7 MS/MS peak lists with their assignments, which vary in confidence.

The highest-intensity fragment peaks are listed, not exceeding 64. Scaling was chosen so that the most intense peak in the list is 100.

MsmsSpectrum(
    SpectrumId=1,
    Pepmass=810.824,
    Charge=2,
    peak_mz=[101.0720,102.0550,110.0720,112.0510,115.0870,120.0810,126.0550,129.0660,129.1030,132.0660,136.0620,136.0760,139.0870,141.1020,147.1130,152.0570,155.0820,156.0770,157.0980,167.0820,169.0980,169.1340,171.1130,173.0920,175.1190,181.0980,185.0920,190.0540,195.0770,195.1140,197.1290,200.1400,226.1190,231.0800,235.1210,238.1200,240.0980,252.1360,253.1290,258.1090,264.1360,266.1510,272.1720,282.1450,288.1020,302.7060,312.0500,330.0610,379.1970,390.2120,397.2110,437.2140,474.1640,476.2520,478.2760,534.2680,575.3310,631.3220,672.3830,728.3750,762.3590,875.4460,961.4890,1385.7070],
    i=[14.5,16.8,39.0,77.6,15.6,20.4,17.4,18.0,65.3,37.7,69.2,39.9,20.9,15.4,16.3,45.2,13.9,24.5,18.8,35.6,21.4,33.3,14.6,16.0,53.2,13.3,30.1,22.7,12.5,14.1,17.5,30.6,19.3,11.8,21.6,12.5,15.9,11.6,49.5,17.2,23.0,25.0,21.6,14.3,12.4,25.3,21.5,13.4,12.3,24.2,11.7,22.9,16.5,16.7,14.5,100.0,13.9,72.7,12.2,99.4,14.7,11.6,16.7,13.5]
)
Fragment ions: 534.2680: y5 | 728.3750: y7 | 631.3220: y6 | 253.1290: y2 | 110.0720: immonium H | 156.0770: y1 | 264.1360: int. PPS-H2O | 437.2140: y4 | 235.1210: y2-H2O | 120.0810: immonium F | 258.1090: b3-H3PO4 | 476.2520: int. PPPPS | 282.1450: int. PPS | 379.1970: int. PPPS | 875.4460: y8
Possible peptides:
- S[Phospho]STM[Oxidation]GADFPPPPSPH: 40%
- SST[Phospho]M[Oxidation]GADFPPPPSPH: 30%
- SS[Phospho]TM[Oxidation]GADFPPPPSPH: 25%
Too few site-determining ions to place the modification firmly.
From protein: GTPase FZO1 (uvs-5, Q7RXS3)

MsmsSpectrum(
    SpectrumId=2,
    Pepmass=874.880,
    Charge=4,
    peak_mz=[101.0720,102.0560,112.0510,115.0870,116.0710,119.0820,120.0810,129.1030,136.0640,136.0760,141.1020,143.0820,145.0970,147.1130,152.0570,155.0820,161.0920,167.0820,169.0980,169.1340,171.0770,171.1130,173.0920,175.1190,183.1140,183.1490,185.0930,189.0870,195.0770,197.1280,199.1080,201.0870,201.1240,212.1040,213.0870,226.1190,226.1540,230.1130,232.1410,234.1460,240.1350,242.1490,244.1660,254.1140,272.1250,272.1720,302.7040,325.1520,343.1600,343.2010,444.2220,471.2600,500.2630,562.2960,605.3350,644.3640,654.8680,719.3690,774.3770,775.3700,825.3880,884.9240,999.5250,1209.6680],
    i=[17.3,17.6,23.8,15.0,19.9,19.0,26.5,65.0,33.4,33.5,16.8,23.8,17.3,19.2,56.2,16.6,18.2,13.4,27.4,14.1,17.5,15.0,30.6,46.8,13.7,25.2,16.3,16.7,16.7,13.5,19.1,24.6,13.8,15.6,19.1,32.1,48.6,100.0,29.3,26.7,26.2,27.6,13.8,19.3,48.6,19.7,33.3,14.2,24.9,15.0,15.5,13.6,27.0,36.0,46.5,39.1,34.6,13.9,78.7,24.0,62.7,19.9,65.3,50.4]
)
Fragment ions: 774.3770: y7 | 999.5250: y9 | 1209.6680: y11 | 272.1250: b3-H2O | 175.1190: y1 | 605.3350: y11++ | 562.2960: y5 | 654.8680: y12++ | 500.2630: y9++ | 240.1350: int. PAA | 343.1600: b4-H2O | 884.9240: y16++ | 161.0920: a2 | 102.0560: immonium E | 171.0770: b2-H2O | 101.0720: immonium Q | 189.0870: b2 | 343.2010: int. AALS
Possible peptides:
- STTAAEET[Phospho]PAALSDDGEDDDDVPLPKPDAQSTR picked at isotope +2: 65%
- STTAAEETPAALS[Phospho]DDGEDDDDVPLPKPDAQSTR picked at isotope +2: 15%
Too few site-determining ions to place the modification firmly.

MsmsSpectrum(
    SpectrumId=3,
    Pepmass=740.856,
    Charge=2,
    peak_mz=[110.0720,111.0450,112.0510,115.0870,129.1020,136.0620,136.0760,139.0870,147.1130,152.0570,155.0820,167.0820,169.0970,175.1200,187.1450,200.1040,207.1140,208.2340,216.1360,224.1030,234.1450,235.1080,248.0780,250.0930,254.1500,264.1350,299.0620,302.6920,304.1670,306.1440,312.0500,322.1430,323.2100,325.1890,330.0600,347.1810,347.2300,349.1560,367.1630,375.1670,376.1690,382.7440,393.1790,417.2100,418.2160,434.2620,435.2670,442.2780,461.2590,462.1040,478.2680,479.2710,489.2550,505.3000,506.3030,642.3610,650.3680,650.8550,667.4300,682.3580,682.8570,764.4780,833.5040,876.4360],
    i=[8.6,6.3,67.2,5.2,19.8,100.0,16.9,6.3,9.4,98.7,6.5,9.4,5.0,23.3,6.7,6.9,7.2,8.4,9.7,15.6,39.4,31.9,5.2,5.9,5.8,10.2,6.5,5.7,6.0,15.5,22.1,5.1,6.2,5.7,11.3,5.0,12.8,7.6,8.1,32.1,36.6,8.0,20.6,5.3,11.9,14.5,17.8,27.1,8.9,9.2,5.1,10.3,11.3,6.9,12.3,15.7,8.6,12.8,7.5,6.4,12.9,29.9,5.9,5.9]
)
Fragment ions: 764.4780: y7 | 442.2780: y4 | 175.1200: y1 | 382.7440: y7++ | 667.4300: y6 | 200.1040: b2 | 833.5040: y8-H3PO4
Possible peptides:
- QATTM[Oxidation]S[Phospho]PPKPAVR picked at isotope +1: 50%

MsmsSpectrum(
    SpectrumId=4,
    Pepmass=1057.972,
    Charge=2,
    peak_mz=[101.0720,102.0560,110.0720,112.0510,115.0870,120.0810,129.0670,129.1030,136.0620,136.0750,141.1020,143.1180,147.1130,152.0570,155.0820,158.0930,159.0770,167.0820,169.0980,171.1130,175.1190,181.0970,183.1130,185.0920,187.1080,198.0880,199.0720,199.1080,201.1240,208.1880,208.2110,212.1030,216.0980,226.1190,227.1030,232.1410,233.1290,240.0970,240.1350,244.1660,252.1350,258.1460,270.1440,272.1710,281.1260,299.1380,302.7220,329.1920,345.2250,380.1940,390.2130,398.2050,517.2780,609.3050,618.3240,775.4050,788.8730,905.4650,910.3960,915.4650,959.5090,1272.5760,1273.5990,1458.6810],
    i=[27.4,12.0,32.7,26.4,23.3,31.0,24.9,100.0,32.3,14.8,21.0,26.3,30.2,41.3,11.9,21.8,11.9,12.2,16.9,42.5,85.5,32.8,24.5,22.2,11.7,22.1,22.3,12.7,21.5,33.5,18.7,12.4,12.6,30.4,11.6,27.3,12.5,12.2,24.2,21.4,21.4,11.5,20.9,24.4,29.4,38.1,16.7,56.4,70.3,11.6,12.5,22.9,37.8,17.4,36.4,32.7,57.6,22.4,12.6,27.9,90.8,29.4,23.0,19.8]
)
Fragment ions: 959.5090: y9 | 175.1190: y1 | 345.2250: y3 | 299.1380: b4-H2O | 517.2780: y5 | 618.3240: y6 | 1272.5760: y12-H3PO4 | 101.0720: a2 | 232.1410: y2 | 129.0670: b2 | 240.1350: int. ASV-H2O | 398.2050: b5-H2O | 198.0880: b3-H2O | 158.0930: y1-NH3 | 1458.6810: y14-H3PO4 | 216.0980: b3 | 102.0560: immonium E | 258.1460: int. ASV
Possible peptides:
- AGSTVAASVDS[Phospho]ENNLTGDLGR picked at isotope +1: 65%
- AGSTVAAS[Phospho]VDSENNLTGDLGR picked at isotope +1: 25%
Too few site-determining ions to place the modification firmly.
From protein: tRNA-specific adenosine deaminase (NCU01888, V5IQN6)

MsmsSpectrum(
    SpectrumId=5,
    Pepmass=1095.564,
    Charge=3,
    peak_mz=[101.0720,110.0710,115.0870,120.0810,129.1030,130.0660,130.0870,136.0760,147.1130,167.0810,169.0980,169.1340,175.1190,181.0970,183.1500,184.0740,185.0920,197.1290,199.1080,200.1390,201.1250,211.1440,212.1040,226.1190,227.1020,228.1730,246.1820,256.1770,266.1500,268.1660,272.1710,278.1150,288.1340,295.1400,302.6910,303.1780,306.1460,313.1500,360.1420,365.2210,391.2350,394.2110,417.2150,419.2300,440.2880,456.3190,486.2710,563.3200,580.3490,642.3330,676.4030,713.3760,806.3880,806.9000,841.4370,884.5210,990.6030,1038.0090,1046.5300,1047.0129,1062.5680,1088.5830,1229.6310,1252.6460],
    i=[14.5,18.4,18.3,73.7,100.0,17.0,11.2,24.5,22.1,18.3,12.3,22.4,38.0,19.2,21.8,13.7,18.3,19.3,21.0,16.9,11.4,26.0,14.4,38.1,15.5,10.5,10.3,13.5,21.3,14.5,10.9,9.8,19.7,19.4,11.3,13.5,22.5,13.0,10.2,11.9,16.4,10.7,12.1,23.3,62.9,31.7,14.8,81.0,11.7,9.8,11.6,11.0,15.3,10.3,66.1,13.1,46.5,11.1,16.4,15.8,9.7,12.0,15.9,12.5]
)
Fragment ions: 129.1030: y1-H2O | 120.0810: b2-NH3++ | 841.4370: b8 | 440.2880: y4 | 990.6030: y10-H3PO4 | 147.1130: y1 | 295.1400: y5-H2O++ | 806.3880: b15++ | 101.0720: immonium Q | 256.1770: b2 | 313.1500: int. PQS | 1252.6460: b12 | 1088.5830: y10 | 580.3490: y6-H3PO4 | 130.0870: y1-NH3 | 713.3760: b7 | 228.1730: y2-H2O | 246.1820: y2 | 360.1420: int. TEE | 642.3330: b6
Possible peptides:
- RVPMSAAQPQSVTEELAAEAKPSLLAS[Phospho]PPVK picked at isotope +2: 90%
Monoisotopic mass: 3281.6731 Da; Intensity explained: 40%; From protein: BRCT domain-containing protein (NCU02068, V5INV9)

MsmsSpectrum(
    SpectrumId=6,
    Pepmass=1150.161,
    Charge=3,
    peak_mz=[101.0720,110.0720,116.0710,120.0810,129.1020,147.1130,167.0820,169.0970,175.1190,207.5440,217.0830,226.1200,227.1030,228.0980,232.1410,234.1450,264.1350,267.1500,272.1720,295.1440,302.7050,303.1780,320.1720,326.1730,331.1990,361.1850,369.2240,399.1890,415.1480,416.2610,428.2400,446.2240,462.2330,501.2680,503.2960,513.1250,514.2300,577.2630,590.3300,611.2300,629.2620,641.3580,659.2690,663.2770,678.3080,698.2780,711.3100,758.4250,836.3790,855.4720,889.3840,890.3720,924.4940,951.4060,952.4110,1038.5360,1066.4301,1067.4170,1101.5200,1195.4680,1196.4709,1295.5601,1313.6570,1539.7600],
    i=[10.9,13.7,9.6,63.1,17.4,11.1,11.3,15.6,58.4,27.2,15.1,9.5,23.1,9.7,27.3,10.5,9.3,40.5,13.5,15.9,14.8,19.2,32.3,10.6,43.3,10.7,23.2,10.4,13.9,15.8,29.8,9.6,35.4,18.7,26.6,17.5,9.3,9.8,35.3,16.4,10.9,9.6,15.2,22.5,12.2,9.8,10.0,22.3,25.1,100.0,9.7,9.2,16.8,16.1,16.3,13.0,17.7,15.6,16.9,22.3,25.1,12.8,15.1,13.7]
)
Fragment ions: 855.4720: y8 | 120.0810: immonium F | 175.1190: y1 | 590.3300: y5 | 428.2400: y8++ | 503.2960: y4 | 758.4250: y7 | 303.1780: y2 | 513.1250: b4 | 924.4940: y9-H3PO4 | 416.2610: y3 | 659.2690: b6-H3PO4 | 217.0830: b2 | 415.1480: b4-H3PO4 | 1038.5360: y10-H3PO4 | 101.0720: immonium Q | 629.2620: int. PFGPDD | 514.2300: int. PFGPD
Possible peptides:
- TDT[Phospho]DPFGPDDSLTGSAILGGAQDNS[Phospho]PPASSLQR picked at isotope +1: 65%
- T[Phospho]DTDPFGPDDSLTGSAILGGAQDNS[Phospho]PPASSLQR picked at isotope +1: 15%
Too few site-determining ions to place the modification firmly.

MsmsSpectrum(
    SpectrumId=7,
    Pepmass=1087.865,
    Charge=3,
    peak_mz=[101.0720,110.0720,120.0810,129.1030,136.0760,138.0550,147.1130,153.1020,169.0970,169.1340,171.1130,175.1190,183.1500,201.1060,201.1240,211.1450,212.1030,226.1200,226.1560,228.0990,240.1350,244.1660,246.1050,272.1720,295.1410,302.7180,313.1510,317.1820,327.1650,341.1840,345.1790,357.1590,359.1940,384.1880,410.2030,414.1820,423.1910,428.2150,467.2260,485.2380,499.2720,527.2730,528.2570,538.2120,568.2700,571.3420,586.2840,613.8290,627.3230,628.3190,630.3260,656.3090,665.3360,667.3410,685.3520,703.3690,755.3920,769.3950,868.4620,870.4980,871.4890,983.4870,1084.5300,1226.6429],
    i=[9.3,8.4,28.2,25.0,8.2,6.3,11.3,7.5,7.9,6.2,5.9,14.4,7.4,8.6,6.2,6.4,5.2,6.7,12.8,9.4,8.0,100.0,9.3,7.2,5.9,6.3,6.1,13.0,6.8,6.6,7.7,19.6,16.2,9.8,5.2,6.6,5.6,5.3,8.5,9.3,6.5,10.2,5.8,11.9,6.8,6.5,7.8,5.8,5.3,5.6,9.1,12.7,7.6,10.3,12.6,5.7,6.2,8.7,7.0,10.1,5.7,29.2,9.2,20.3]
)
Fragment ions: 244.1660: y2 | 120.0810: immonium F | 129.1030: y1-H2O | 1226.6429: y11 | 357.1590: int. PMQ | 359.1940: y3 | 317.1820: a4 | 226.1560: y2-H2O | 656.3090: int. PMQGLE | 685.3520: b8-H2O | 147.1130: y1 | 870.4980: y8 | 384.1880: b5-H2O | 228.0990: b3-H2O | 101.0720: immonium Q | 246.1050: b3 | 485.2380: b6-H2O | 586.2840: b7-H2O | 345.1790: b4 | 327.1650: b4-H2O | 341.1840: y3-H2O | 414.1820: int. PMQG | 571.3420: y5 | 201.1240: int. TV | 171.1130: int. GL | 613.8290: y11++ | 703.3690: b8 | 428.2150: int. QGLE
Possible peptides:
- TSGVGTTVGSATAGTVSSLAFT[Phospho]PMQGLELVDPK picked at isotope +2: 25%
- TSGVGTTVGS[Phospho]ATAGTVSSLAFTPMQGLELVDPK picked at isotope +2: 20%
- TSGVGTTVGSAT[Phospho]AGTVSSLAFTPMQGLELVDPK picked at isotope +2: 15%
- TSGVGTTVGSATAGT[Phospho]VSSLAFTPMQGLELVDPK picked at isotope +2: 10%
Too few site-determining ions to place the modification firmly.

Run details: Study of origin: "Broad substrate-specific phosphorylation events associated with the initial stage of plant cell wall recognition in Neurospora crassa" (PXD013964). The sample is from Neurospora crassa. Protein cleavage by trypsin. Data were collected on Q Exactive.